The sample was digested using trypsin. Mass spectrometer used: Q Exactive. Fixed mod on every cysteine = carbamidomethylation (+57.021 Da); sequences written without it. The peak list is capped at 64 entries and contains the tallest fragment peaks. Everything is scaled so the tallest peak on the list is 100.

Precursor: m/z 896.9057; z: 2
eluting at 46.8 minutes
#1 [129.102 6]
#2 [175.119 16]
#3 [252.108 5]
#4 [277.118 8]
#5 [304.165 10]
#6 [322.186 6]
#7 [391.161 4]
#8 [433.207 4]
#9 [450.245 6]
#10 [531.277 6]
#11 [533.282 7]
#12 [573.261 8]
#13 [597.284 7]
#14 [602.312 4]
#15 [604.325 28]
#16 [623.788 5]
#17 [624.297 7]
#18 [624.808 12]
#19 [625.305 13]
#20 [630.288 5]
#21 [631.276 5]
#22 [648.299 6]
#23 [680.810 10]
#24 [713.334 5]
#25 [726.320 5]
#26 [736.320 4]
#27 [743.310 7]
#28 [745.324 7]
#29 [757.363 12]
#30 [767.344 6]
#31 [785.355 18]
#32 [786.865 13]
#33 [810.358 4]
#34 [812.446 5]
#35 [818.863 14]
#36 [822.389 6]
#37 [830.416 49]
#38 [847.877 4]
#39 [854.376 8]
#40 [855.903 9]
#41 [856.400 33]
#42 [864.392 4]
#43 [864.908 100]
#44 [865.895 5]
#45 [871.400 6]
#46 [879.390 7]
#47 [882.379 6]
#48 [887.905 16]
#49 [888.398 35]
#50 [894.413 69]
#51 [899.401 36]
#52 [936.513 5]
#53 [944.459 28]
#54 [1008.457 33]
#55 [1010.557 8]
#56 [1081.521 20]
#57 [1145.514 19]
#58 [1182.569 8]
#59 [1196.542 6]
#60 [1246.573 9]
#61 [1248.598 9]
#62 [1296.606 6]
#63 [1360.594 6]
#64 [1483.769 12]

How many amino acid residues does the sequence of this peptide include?
16 amino acid residues.

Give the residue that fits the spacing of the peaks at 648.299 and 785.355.
A residue mass of 137.059, that of histidine (H), matches the observed gap of 137.056.

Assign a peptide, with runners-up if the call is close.
#1 GVFENTHNPAEM(ox)GAFR	0.99

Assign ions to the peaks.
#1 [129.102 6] a2
#2 [175.119 16] y1
#3 [252.108 5] internal HN
#4 [277.118 8] internal FE
#5 [304.165 10] b3
#6 [322.186 6] y2
#7 [391.161 4] internal FEN
#8 [433.207 4] b4
#9 [450.245 6] y4
#10 [531.277 6] none
#11 [533.282 7] y5-64
#12 [573.261 8] y10^2+
#13 [597.284 7] y5
#14 [602.312 4] none
#15 [604.325 28] none
#16 [623.788 5] y11^2+
#17 [624.297 7] none
#18 [624.808 12] none
#19 [625.305 13] none
#20 [630.288 5] b6-18
#21 [631.276 5] b6-17
#22 [648.299 6] b6
#23 [680.810 10] y12^2+
#24 [713.334 5] none
#25 [726.320 5] y6
#26 [736.320 4] b14^2+
#27 [743.310 7] none
#28 [745.324 7] y13^2+
#29 [757.363 12] a7
#30 [767.344 6] b7-18
#31 [785.355 18] b7
#32 [786.865 13] y14-64^2+
#33 [810.358 4] y14-17^2+
#34 [812.446 5] none
#35 [818.863 14] y14^2+
#36 [822.389 6] none
#37 [830.416 49] y8-64
#38 [847.877 4] none
#39 [854.376 8] none
#40 [855.903 9] none
#41 [856.400 33] none
#42 [864.392 4] none
#43 [864.908 100] p-64^2+
#44 [865.895 5] none
#45 [871.400 6] a8
#46 [879.390 7] none
#47 [882.379 6] b8-17
#48 [887.905 16] p-18^2+
#49 [888.398 35] p-17^2+
#50 [894.413 69] y8
#51 [899.401 36] b8
#52 [936.513 5] none
#53 [944.459 28] y9-64
#54 [1008.457 33] y9
#55 [1010.557 8] none
#56 [1081.521 20] y10-64
#57 [1145.514 19] y10
#58 [1182.569 8] y11-64
#59 [1196.542 6] b11
#60 [1246.573 9] y11
#61 [1248.598 9] none
#62 [1296.606 6] y12-64
#63 [1360.594 6] y12
#64 [1483.769 12] none